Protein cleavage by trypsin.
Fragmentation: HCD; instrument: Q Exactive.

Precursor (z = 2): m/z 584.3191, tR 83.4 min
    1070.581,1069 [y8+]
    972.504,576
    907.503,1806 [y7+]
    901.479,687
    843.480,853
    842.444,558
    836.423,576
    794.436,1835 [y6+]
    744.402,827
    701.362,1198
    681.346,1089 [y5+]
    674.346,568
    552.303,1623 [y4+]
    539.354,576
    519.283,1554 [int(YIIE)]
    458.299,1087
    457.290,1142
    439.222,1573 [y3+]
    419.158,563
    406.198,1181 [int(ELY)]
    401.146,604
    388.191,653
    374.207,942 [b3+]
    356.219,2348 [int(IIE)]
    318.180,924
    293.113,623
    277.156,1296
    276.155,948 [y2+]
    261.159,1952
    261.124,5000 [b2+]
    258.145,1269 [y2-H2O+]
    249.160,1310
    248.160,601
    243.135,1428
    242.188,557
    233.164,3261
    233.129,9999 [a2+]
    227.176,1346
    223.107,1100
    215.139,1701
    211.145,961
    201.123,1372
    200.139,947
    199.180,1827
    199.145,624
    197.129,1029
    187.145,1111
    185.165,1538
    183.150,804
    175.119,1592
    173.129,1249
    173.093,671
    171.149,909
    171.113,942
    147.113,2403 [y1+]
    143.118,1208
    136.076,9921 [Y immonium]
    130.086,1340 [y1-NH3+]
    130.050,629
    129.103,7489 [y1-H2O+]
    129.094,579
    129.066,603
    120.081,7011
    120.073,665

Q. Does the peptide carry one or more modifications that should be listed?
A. Nope.

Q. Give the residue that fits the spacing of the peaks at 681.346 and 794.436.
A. The two peaks differ by 113.090; this matches leucine or isoleucine (L/I), residue mass 113.084.

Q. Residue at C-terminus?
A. Lysine (K)

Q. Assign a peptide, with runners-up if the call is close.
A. PYIIELYEK
Chance of being right: 0.99

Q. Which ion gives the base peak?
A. The ion a2+ accounts for m/z 233.129: the first 2 residues (PY), charge 1+, minus CO.